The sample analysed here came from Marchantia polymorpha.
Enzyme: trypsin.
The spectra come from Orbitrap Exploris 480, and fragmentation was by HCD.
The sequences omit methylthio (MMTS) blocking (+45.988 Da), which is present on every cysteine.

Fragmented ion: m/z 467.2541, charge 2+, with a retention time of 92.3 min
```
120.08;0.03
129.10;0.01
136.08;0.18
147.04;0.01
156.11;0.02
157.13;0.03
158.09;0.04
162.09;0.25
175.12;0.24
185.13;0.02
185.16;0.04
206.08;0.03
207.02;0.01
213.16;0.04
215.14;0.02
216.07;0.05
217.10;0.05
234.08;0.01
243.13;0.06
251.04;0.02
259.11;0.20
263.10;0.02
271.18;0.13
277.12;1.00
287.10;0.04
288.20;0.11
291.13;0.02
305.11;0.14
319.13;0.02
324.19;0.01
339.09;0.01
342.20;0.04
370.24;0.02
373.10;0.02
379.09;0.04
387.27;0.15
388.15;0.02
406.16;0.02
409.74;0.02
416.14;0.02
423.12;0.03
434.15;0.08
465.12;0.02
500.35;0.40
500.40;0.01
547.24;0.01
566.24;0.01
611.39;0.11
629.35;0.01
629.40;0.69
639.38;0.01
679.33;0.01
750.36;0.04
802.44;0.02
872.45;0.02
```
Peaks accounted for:
277.12: a2
629.40: y5
500.35: y4
175.12: y1
136.08: Imm-Y
387.27: y3
305.11: b2
271.18: y2-NH3
611.39: y5-H2O
288.20: y2
434.15: b3
243.13: int(EL)
185.16: int(LV-CO)
213.16: int(LV)
342.20: int(ELV)
287.10: b2-H2O
158.09: y1-NH3
370.24: y3-NH3
215.14: int(EL-CO)
416.14: b3-H2O
406.16: a3
324.19: int(ELV-H2O)
547.24: b4
Best hit: [Delta:H(2)C(2)]-DYELVIR, moderate, 65%
Neutral mass: 932.494 Da